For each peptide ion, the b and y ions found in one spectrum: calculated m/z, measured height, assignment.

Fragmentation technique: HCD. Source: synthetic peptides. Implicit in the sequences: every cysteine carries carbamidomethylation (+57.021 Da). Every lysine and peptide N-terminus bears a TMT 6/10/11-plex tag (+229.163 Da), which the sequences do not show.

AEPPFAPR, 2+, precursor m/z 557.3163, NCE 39
175.119 150 y1
272.172 150 y2
294.169 20 y5++
301.207 280 b1
342.695 30 y6++
343.209 50 y3
430.250 849 b2
490.277 20 y4
527.303 350 b3
587.330 70 y5
624.355 80 b4
684.383 999 y6
771.424 220 b5
813.425 60 y7
842.461 190 b6

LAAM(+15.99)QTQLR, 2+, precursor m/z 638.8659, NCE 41
175.119 999 y1
288.203 110 y2
343.254 569 b1
414.291 509 b2
416.262 210 y3
485.328 679 b3
517.309 110 y4
632.364 120 b4
645.368 200 y5
760.422 50 b5
861.470 30 b6
934.477 20 y8

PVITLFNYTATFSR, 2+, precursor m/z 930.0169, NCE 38
175.119 351 y1
262.151 74 y2
327.223 55 b1
409.219 55 y3
426.291 999 b2
510.267 92 y4
539.375 574 b3
581.304 92 y5
640.423 426 b4
682.352 74 y6
753.507 426 b5
845.415 74 y7
900.576 240 b6
959.458 130 y8
1014.619 259 b7
1106.526 185 y9
1177.682 55 b8
1219.611 166 y10
1278.729 37 b9
1320.658 351 y11
1433.742 204 y12
1532.811 74 y13
1684.915 74 b13

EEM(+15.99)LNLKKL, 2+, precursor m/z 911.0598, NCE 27
359.213 270 b1
488.255 270 b2
489.360 240 y2
635.291 100 b3
666.883 110 b7++
667.436 140 y7++
731.957 350 y8++
748.375 170 b4
845.512 999 b8++
846.618 210 y3
862.418 110 b5
959.702 130 y4
975.502 80 b6
1073.745 190 y5
1186.829 70 y6
1333.864 100 y7
1462.907 80 y8

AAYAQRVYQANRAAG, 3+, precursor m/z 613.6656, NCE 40
147.076 200 y2
218.114 30 y3
301.207 350 b1
372.244 609 b2
374.215 110 y4
445.756 460 b6++
488.258 150 y5
495.290 170 b7++
535.308 999 b3
553.297 70 y10++
559.295 450 y6
576.822 310 b8++
606.345 689 b4
617.326 50 y11++
640.851 509 b9++
652.845 80 y12++
676.370 290 b10++
687.353 360 y7
733.391 360 b11++
734.403 380 b5
769.895 190 y14++
850.417 549 y8
949.485 310 y9

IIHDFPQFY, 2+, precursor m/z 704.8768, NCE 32
182.081 40 y1
329.150 80 y2
343.254 100 b1
354.716 559 b4++
428.250 549 b5++
456.338 190 b2
457.208 20 y3
476.776 250 b6++
540.806 500 b7++
554.261 210 y4
593.397 120 b3
614.340 60 b8++
701.329 30 y5
708.424 999 b4
855.493 819 b5
952.545 10 b6
1080.604 80 b7

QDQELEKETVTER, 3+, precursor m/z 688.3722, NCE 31
175.119 471 y1
358.229 115 b1
405.209 34 y3
473.256 379 b2
546.317 253 y7++
601.314 46 b3
605.325 103 y5
610.838 57 y8++
665.374 126 b7++
667.380 999 y9++
729.896 161 b8++
780.419 172 b9++
795.930 597 y11++
829.954 253 b10++
843.441 46 b5
853.444 149 y12++
880.478 115 b11++
944.999 678 b12++
972.484 138 b6

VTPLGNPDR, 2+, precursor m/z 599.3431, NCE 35
175.119 999 y1
290.146 10 y2
329.239 519 b1
384.704 20 y7++
387.199 110 y3
430.286 400 b2
501.242 20 y4
558.263 60 y5
640.423 80 b4
671.347 20 y6
697.445 100 b5
768.400 210 y7
811.488 170 b6
869.448 170 y8
1023.567 100 b8

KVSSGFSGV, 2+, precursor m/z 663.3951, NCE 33
118.086 60 y1
175.108 90 y2
262.140 120 y3
409.208 20 y4
430.784 130 b4++
459.295 330 b5++
532.829 889 b6++
553.262 10 y6
576.345 999 b7++
587.428 120 b1
604.856 659 b8++
686.497 60 b2
739.362 10 y8
773.529 30 b3
860.561 20 b4
917.582 50 b5
1064.651 60 b6

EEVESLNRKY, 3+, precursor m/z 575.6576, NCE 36
182.081 40 y1
348.224 50 y3++
359.213 210 b1
405.245 40 y4++
461.787 50 y5++
488.255 559 b2
505.303 999 y6++
539.339 470 y2
569.825 90 y7++
587.324 569 b3
593.817 180 b8++
619.359 330 y8++
683.880 380 y9++
716.366 799 b4
803.398 609 b5
809.483 40 y4
916.482 100 b6
1009.599 40 y6
1030.525 60 b7
1138.642 60 y7
1186.627 10 b8
1237.710 10 y8
1366.753 20 y9

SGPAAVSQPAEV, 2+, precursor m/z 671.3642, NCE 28
247.129 80 y2
318.166 30 y3
415.219 819 y4
542.314 50 b4
543.277 20 y5
613.351 280 b5
630.309 20 y6
712.419 340 b6
799.451 140 b7
927.510 999 b8
1095.600 80 b10

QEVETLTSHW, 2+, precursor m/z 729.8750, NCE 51
205.097 20 y1
342.156 60 y2
358.229 420 b1
487.271 999 b2
586.340 420 b3
715.382 549 b4
816.430 160 b5
929.514 10 b6

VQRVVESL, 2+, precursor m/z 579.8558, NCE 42
132.102 583 y1
219.134 666 y2
329.239 999 b1
348.177 42 y3
356.737 208 b4++
406.271 271 b5++
457.297 978 b2
470.793 770 b6++
514.309 333 b7++
613.398 83 b3
702.414 125 y6
712.467 62 b4
811.535 62 b5
830.473 208 y7
940.578 83 b6

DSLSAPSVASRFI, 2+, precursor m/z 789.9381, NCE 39
132.102 30 y1
279.170 250 y2
345.197 999 b1
432.229 689 b2
435.271 40 y3
522.303 80 y4
545.313 400 b3
593.341 100 y5
632.345 619 b4
650.857 270 b11++
692.409 50 y6
703.382 779 b5
724.391 80 b12++
779.441 40 y7
800.435 40 b6
876.494 310 y8
887.467 260 b7
947.531 120 y9
986.536 100 b8
1034.563 240 y10
1057.573 60 b9
1144.605 30 b10
1147.647 90 y11
1234.679 340 y12